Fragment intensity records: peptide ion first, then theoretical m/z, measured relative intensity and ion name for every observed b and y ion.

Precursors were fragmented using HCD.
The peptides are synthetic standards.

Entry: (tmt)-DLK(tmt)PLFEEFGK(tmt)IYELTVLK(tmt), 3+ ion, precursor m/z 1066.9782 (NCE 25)
345.197 22% = b1+
376.276 93% = y1+
489.360 74% = y2+
588.428 26% = y3+
689.476 41% = y4+
802.560 37% = y5+
815.539 74% = b3+
885.052 52% = y11++
949.574 26% = y12++
996.592 63% = b11++
1094.666 48% = y7+
1134.666 56% = b13++
1192.698 100% = y16++
1199.187 59% = b14++
1207.750 30% = y8+
1255.729 81% = b15++
1355.787 56% = b17++
1412.329 52% = b18++
1430.830 30% = b8+

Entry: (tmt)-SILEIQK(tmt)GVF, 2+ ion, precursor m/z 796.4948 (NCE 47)
317.202 100% = b1+
430.286 69% = b2+
543.370 54% = b3+
635.910 3% = b7++
672.413 94% = b4+
679.434 11% = y4+
785.497 17% = b5+
807.493 5% = y5+
913.556 11% = b6+
920.577 4% = y6+

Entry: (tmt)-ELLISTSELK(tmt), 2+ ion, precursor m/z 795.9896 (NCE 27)
359.213 50% = b1+
376.276 35% = y1+
472.297 53% = b2+
489.360 32% = y2+
585.381 75% = b3+
618.402 13% = y3+
698.465 78% = b4+
705.434 22% = y4+
785.497 20% = b5+
806.482 23% = y5+
886.545 13% = b6+
893.514 100% = y6+
973.577 10% = b7+
1006.598 57% = y7+
1102.619 25% = b8+
1119.682 44% = y8+
1215.703 19% = b9+
1232.766 26% = y9+

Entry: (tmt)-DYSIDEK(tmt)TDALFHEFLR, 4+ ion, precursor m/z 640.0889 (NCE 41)
175.119 40% = y1+
288.203 6% = y2+
345.197 31% = b1+
351.190 20% = y5++
424.724 2% = y6++
435.271 30% = y3+
481.266 2% = y7++
508.260 22% = b2+
564.314 47% = y4+
595.292 50% = b3+
655.356 9% = b7++
701.373 37% = y5+
705.879 4% = b8++
708.377 12% = b4+
763.393 100% = b9++
798.911 21% = b10++
803.451 1% = y11++
823.404 34% = b5+
848.441 22% = y6+
855.454 5% = b11++
925.486 2% = y13++
928.988 1% = b12++
952.446 7% = b6+
961.525 4% = y7+
1032.562 7% = y8+
1147.589 3% = y9+
1248.637 2% = y10+
1525.779 1% = b9+

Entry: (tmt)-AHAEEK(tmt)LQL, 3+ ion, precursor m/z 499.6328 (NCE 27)
132.102 8% = y1+
219.637 27% = b2++
255.155 31% = b3++
260.160 35% = y2+
301.207 8% = b1+
319.677 81% = b4++
373.245 12% = y3+
384.198 54% = b5++
438.266 42% = b2+
509.303 12% = b3+
562.827 73% = b6++
619.369 100% = b7++
683.398 12% = b8++
730.502 8% = y4+
859.545 8% = y5+

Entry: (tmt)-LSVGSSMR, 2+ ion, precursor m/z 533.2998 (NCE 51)
175.119 100% = y1+
269.126 4% = y5++
306.159 7% = y2+
343.254 40% = b1+
393.191 3% = y3+
430.286 60% = b2+
480.223 3% = y4+
529.355 14% = b3+
537.245 7% = y5+
586.376 30% = b4+
636.313 6% = y6+
673.408 15% = b5+
723.345 8% = y7+
760.440 2% = b6+

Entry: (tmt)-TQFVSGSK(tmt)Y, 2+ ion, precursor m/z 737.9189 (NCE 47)
182.081 4% = y1+
331.218 65% = b1+
459.276 100% = b2+
539.339 13% = y2+
606.345 58% = b3+
626.371 9% = y3+
683.393 12% = y4+
705.413 21% = b4+
770.425 20% = y5+
792.445 8% = b5+
849.467 7% = b6+
869.493 7% = y6+
936.499 3% = b7+
1016.561 3% = y7+

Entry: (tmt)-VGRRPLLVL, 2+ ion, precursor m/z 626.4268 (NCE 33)
132.102 2% = y1+
231.170 8% = y2+
329.239 10% = b1+
349.735 19% = b4++
386.260 4% = b2+
454.803 10% = b6++
462.311 3% = y8++
511.345 43% = b7++
542.361 10% = b3+
554.391 18% = y5+
560.879 100% = b8++
698.462 22% = b4+
710.492 9% = y6+
923.615 6% = y8+

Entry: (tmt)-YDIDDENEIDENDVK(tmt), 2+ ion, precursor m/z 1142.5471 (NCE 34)
376.276 63% = y1+
393.234 24% = b1+
475.344 100% = y2+
508.260 82% = b2+
590.371 13% = y3+
621.345 16% = b3+
704.414 18% = y4+
736.371 55% = b4+
833.457 42% = y5+
851.398 55% = b5+
948.484 20% = y6+
980.441 15% = b6+
1061.568 13% = y7+
1094.484 9% = b7+
1190.610 7% = y8+
1223.526 18% = b8+
1304.653 5% = y9+
1336.611 6% = b9+
1433.696 8% = y10+
1451.638 11% = b10+
1548.723 6% = y11+
1663.750 2% = y12+
1776.834 2% = y13+

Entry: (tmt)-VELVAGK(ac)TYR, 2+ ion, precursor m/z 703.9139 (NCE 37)
175.119 73% = y1+
329.239 63% = b1+
338.182 20% = y2+
439.230 8% = y3+
458.281 100% = b2+
571.365 83% = b3+
609.336 4% = y4+
666.357 18% = y5+
670.434 75% = b4+
737.394 39% = y6+
741.471 44% = b5+
798.492 25% = b6+
836.462 35% = y7+
949.547 43% = y8+
968.598 19% = b7+
1069.646 8% = b8+
1078.589 66% = y9+

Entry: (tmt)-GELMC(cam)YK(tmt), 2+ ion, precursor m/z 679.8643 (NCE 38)
287.192 26% = b1+
376.276 75% = y1+
416.234 100% = b2+
529.318 69% = b3+
539.339 40% = y2+
660.359 58% = b4+
699.370 55% = y3+
820.389 39% = b5+
830.410 33% = y4+
943.494 25% = y5+
983.453 18% = b6+
1072.537 10% = y6+

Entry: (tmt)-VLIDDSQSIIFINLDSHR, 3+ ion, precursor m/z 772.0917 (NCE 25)
399.210 10% = y3+
501.262 30% = y8++
514.237 20% = y4+
555.407 10% = b3+
557.804 30% = y9++
627.321 10% = y5+
657.862 20% = y11++
741.364 60% = y6+
785.461 20% = b5+
854.448 50% = y7+
872.493 10% = b6+
1000.551 10% = b7+
1001.516 100% = y8+
1070.578 20% = b17++
1087.583 30% = b8+
1114.600 60% = y9+
1200.667 30% = b9+
1313.751 10% = b10+
1314.716 20% = y11+

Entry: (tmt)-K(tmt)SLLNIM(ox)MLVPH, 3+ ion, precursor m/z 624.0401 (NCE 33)
156.077 44% = y1+
253.130 100% = y2+
294.218 1% = b1++
337.734 1% = b2++
352.198 3% = y3+
394.276 3% = b3++
450.818 4% = b4++
507.839 17% = b5++
564.381 26% = b6++
637.899 69% = b7++
703.419 68% = b8++
759.961 42% = b9++
809.495 13% = b10++
900.628 1% = b4+
1014.671 2% = b5+
1127.755 2% = b6+

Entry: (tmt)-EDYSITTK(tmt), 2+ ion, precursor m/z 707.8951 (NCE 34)
359.213 39% = b1+
376.276 40% = y1+
474.240 100% = b2+
477.323 26% = y2+
578.371 37% = y3+
637.303 15% = b3+
691.455 12% = y4+
724.335 22% = b4+
778.487 16% = y5+
837.419 13% = b5+
938.467 7% = b6+
941.551 23% = y6+
1039.515 4% = b7+
1056.578 9% = y7+